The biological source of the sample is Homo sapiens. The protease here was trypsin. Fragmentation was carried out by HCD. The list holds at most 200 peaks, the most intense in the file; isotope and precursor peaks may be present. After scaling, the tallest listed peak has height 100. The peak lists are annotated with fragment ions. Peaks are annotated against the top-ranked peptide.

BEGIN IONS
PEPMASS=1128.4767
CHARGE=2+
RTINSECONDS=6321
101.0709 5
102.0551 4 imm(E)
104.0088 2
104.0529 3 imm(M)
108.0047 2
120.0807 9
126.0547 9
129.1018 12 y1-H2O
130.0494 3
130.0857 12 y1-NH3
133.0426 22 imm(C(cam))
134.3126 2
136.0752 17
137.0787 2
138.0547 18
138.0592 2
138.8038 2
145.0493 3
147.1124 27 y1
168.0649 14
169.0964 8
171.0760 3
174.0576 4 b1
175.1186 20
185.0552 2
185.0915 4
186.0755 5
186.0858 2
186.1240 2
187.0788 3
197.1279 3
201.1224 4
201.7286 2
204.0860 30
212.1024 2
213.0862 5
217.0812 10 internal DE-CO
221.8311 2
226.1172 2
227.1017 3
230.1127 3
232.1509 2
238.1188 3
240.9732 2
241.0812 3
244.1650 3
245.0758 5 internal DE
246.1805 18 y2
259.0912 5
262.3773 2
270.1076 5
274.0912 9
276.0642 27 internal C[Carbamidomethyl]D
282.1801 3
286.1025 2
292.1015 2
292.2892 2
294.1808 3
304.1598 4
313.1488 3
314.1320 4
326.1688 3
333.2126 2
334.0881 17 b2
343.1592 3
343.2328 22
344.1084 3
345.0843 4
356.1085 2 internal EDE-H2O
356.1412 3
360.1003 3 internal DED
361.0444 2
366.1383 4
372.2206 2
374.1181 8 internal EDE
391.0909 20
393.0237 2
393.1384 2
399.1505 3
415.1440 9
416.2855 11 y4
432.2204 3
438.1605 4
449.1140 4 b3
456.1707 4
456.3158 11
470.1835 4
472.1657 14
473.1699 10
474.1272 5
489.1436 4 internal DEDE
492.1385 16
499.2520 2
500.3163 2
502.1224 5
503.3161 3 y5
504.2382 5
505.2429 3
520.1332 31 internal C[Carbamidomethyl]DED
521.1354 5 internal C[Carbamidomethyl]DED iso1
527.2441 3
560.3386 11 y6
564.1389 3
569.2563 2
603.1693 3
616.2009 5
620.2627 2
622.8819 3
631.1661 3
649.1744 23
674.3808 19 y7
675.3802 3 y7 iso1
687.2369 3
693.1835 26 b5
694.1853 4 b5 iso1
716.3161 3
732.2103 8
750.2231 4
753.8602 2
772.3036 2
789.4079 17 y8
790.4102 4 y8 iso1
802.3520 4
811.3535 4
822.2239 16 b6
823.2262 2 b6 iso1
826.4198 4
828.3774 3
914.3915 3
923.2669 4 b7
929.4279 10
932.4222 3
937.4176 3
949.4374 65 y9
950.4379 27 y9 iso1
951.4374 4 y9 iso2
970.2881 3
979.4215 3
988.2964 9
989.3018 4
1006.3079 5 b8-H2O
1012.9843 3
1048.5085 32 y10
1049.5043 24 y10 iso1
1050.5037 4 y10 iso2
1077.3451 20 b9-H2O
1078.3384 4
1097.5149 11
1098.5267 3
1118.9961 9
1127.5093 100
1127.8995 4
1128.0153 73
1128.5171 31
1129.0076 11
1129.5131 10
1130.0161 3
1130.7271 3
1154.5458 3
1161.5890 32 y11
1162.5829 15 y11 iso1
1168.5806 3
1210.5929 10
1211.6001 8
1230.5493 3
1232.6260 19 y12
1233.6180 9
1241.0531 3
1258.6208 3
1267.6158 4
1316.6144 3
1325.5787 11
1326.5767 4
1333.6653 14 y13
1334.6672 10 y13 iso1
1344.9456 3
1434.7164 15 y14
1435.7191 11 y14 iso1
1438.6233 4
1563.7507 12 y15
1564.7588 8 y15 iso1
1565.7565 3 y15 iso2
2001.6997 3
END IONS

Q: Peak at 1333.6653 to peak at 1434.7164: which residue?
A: Gap of 101.0511 observed, consistent with residue mass 101.0477 for threonine (T).

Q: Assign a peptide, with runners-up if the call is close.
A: [Acetyl]-MC[Carbamidomethyl]DEDETTALVC[Carbamidomethyl]DNGSGLVK
Reliability: very strong, 98%
Other contenders: none in contention

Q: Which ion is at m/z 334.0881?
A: It is b2 at m/z 334.0881: the first 2 residues (MC), charge 1+.